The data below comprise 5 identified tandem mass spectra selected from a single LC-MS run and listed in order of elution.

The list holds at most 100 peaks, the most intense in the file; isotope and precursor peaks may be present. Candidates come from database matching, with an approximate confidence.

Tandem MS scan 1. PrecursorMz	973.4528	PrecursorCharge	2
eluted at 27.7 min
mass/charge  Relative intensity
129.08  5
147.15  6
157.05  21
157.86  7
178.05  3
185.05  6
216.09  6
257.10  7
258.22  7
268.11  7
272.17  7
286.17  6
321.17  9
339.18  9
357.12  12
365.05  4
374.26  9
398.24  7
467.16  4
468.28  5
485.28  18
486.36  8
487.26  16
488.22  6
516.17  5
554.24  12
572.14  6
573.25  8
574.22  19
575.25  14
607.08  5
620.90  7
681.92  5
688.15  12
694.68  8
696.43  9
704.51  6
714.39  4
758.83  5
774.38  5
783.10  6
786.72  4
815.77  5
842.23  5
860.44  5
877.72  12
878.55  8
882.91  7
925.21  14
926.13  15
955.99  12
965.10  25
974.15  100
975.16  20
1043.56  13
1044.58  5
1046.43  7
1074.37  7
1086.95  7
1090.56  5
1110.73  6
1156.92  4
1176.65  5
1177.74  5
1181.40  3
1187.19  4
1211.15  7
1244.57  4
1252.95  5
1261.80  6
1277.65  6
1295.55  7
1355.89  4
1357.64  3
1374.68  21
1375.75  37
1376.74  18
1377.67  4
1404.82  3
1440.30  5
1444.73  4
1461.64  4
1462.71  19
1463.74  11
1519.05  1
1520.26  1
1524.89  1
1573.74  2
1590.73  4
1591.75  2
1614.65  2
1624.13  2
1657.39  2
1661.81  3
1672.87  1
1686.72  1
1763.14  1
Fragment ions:
y1	147.15
y4	487.26
y5	574.22
y7	774.38
y11	1176.65
y12	1277.65
y13	1374.68
y13++	688.15
y14	1461.64
b2	185.05
b3	286.17
b4	357.12
b5	485.28
b6	572.14
b11	1043.56
y1-H2O	129.08
y2-H2O	257.10
y13-NH3	1357.64
b3-H2O	268.11
b4-H2O	339.18
b5-H2O	467.16
b5-NH3	468.28
b6-H2O	554.24
a2	157.05
b5 13C	486.36
y4 13C	488.22
b11 13C	1044.58
Call: SPTAQSPTSSVEAESPDQK (prob. 99%)
Calculated monoisotopic mass: 1944.8912 Da
Share of listed intensity explained: 30%
Bonds covered: 12 of 18
Species: Mus musculus

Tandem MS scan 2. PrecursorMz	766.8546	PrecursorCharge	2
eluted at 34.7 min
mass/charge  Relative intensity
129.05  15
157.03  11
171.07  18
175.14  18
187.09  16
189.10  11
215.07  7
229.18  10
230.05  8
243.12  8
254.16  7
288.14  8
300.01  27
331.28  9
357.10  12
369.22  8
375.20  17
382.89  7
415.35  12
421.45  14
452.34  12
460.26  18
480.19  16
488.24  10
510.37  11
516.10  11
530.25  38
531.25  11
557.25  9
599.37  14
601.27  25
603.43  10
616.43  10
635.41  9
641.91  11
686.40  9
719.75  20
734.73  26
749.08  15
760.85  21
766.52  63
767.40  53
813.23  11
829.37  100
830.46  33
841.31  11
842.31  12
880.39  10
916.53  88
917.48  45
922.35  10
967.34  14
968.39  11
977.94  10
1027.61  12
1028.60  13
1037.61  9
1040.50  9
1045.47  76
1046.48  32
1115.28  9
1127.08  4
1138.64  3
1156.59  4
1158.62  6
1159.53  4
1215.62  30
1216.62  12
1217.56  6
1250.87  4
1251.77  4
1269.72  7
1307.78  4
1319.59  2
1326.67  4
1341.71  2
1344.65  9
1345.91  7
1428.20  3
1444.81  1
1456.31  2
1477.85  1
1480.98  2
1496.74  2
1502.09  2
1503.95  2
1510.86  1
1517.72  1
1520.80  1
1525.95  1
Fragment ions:
y1	175.14
y5	530.25
y6	601.27
y8	829.37
y8++	415.35
y9	916.53
y10	1045.47
y11	1158.62
y12	1215.62
y13	1344.65
b2	189.10
b4	375.20
b5	488.24
y1-H2O	157.03
y13-H2O	1326.67
b2-H2O	171.07
b4-H2O	357.10
b7-H2O	686.40
b14-NH3	1341.71
a5	460.26
b6-H2O or y12-H2O++	599.37
y5 13C	531.25
y8 13C	830.46
y9 13C	917.48
y10 13C	1046.48
y11 13C	1159.53
y12 13C	1216.62
Call: STEGLESPMAGPSNR (prob. 99%)
Calculated monoisotopic mass: 1531.6937 Da
Share of listed intensity explained: 51%
Bonds covered: 9 of 14
Species: Mus musculus

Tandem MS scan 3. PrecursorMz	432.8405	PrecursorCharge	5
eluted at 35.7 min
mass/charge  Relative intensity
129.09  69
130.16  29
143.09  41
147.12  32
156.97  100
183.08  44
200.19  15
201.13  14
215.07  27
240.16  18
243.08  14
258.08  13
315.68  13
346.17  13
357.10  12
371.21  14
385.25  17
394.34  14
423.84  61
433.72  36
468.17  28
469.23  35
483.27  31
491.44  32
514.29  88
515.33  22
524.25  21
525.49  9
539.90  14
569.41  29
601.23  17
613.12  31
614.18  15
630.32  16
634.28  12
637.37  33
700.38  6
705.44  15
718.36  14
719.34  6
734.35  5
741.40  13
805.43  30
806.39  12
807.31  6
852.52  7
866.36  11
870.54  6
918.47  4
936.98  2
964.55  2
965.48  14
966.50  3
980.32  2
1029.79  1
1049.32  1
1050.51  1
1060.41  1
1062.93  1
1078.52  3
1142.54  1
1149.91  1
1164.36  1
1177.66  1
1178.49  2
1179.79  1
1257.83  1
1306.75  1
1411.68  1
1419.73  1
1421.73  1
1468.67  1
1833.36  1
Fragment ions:
y3	346.17
y5	514.29
y5++	258.08
y6	613.12
y7	741.40
y8	870.54
y13++	705.44
b3	371.21
b7	866.36
b8	965.48
b8++	483.27
b9	1078.52
b9++	539.90
b10	1177.66
b12	1419.73
b17++	936.98
y1-H2O	156.97
y8-H2O	852.52
b6-NH3	734.35
y5 13C	515.33
y6 13C	614.18
Call: LKEHDQDVLVLEKVPAGNR (prob. 99%)
Calculated monoisotopic mass: 2159.1699 Da
Share of listed intensity explained: 35%
Bonds covered: 12 of 18
Species: Mus musculus

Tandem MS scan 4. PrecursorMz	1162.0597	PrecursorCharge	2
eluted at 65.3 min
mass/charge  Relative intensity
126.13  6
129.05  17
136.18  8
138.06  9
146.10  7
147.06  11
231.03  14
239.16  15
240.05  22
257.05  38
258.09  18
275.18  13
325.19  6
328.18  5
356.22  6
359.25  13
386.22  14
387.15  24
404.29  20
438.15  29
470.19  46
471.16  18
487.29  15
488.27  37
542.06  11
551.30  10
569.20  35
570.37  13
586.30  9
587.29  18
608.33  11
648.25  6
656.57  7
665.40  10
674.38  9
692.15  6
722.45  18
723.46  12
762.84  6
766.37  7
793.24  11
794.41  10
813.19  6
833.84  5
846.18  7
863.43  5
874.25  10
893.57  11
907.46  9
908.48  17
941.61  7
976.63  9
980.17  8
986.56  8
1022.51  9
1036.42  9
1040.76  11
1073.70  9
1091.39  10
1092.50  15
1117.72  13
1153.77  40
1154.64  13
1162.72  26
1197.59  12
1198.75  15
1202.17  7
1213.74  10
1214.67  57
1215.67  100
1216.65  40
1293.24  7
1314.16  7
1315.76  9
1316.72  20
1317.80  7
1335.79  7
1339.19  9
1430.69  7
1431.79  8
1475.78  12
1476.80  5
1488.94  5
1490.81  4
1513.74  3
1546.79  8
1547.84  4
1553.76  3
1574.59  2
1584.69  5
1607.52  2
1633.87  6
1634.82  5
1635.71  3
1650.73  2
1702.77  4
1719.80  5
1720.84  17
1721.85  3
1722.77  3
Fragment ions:
y1	147.06
y2	275.18
y3	438.15
y4	551.30
y5	665.40
y6	722.45
y7	793.24
y8	907.46
y10	1117.72
y11	1214.67
y12	1315.76
y13	1430.69
y16	1719.80
b2	257.05
b3	404.29
b8	893.57
y1-H2O	129.05
y5-NH3	648.25
y11-NH3	1197.59
y16-NH3	1702.77
b2-H2O	239.16
b2-NH3	240.05
b3-H2O	386.22
b3-NH3	387.15
b4-H2O	487.29
b4-NH3	488.27
b5-H2O	586.30
b5-NH3	587.29
b6-NH3	674.38
b10-H2O	1091.39
b10-NH3	1092.50
b14-NH3	1513.74
b15-NH3	1584.69
imm. Y	136.18
Call: QQFTVSSDDTPPLNAGNIYQK (prob. 99%)
Calculated monoisotopic mass: 2322.1128 Da
Share of listed intensity explained: 40%
Bonds covered: 15 of 20
Species: Mus musculus

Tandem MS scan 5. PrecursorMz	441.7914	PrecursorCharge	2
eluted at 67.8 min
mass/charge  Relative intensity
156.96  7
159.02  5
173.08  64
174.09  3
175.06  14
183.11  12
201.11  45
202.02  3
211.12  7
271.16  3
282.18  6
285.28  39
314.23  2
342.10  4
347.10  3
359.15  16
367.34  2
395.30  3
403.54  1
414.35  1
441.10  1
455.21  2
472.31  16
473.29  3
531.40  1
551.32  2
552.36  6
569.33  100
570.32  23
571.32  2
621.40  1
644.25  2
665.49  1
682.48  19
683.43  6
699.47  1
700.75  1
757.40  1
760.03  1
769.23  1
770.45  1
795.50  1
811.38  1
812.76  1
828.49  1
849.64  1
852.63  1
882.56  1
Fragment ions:
y1	175.06
y3	359.15
y4	472.31
y5	569.33
y5++	285.28
y6	682.48
b2	201.11
y2-NH3	271.16
y5-H2O	551.32
y5-NH3	552.36
b2-H2O	183.11
a2	173.08
y4 13C	473.29
y5 13C	570.32
y6 13C	683.43
Call: SLLPLALR (prob. 99%)
Calculated monoisotopic mass: 881.5698 Da
Share of listed intensity explained: 85%
Bonds covered: 5 of 7
Species: Mus musculus

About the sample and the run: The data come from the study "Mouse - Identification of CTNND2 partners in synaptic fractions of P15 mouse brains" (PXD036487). In terms of species, the sample is from Mus musculus. The study seeks binding partners of the synaptic protein CTNND2 (delta-catenin) in developing synapses. Synaptic membrane fractions from postnatal day 15 mouse brains were immunoprecipitated with an anti-CTNND2 antibody or control rabbit IgG, and the bound proteins were identified by LC-MS/MS. Brain subcellular fractionation gave CHAPS-solubilised synaptic membranes; co-IP used anti-CTNND2 or IgG cross-linked to protein G magnetic beads; on-bead trypsin/LysC digestion; C18 StageTip desalting; LC-MS/MS on an Orbitrap Fusion. Sample conditions: strain: Swiss; material: brain synaptic membrane fraction; time: postnatal day 15. Peptides were produced with trypsin as the protease. These are HCD spectra acquired on Orbitrap Fusion. Low-resolution MS/MS; allow 0.5 m/z on fragment masses.